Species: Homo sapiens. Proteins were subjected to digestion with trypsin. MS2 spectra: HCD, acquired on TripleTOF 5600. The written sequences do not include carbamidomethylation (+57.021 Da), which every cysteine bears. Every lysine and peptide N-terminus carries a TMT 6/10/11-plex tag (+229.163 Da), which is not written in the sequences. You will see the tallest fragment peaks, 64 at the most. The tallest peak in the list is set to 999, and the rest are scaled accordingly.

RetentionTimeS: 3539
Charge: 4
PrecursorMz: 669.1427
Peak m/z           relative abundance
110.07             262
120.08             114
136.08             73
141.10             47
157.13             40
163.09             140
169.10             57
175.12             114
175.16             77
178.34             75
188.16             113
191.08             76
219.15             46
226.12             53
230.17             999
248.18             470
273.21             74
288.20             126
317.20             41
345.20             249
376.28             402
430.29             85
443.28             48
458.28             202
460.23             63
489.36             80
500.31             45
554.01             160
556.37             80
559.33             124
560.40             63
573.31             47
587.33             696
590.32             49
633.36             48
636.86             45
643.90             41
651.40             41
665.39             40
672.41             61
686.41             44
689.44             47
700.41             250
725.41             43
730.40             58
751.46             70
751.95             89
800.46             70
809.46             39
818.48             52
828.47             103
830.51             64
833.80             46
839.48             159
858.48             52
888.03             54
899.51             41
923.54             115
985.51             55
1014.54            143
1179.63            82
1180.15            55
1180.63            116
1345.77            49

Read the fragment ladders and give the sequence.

The uncharged mass of the precursor at m/z 669.1427 (4+) is 2672.542 Da.

y series from the C-terminal end, starting value H2O + H+ (19.018):
y1 376.28: +357.26 = K(+229.16)
y2 489.36: +113.08 = L/I
y3 560.40: +71.04 = A
y4 689.44: +129.04 = E
y5 818.48: +129.04 = E
Final y -> MH+: 1855.07 = a gap that this step does not resolve

The b-ion series, read from the N-terminus, with a start of 1.007 (one proton):
b1 345.20: +344.19 = D with the terminal +229.16
b2 458.28: +113.08 = L/I
b3 587.33: +129.05 = E
b4 700.41: +113.08 = L/I
b5 828.47: +128.06 = Q
b6 899.51: +71.04 = A
b7 1014.54: +115.03 = D

The complement of y 818.48 lies 841.54 from b 1014.54: a gap that this step does not resolve

Partial sequence: DLELQAD[gap 841.54]EEALK. L is written for L/I.

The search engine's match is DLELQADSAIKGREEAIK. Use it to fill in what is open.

841.54 Da is SAIK(tmt)GR, whose residues add up to 841.534.
Its calculated mass is 2672.532 Da, and the precursor gives 2672.542.

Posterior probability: 99%
Identified fragments: intact tag at 230.17, a1 at 317.20, b1 at 345.20, y1 at 376.28, a2 at 430.29, b2 at 458.28, y2 at 489.36, y11 3+ at 554.01, a3 at 559.33, y3 at 560.40, b3 at 587.33, y4-NH3 at 672.41, y4 at 689.44, b4 at 700.41, y5 at 818.48, b5 at 828.47, y11 2+ at 830.51, y12 2+ at 888.03, b6 at 899.51, y13 2+ at 923.54, b7 at 1014.54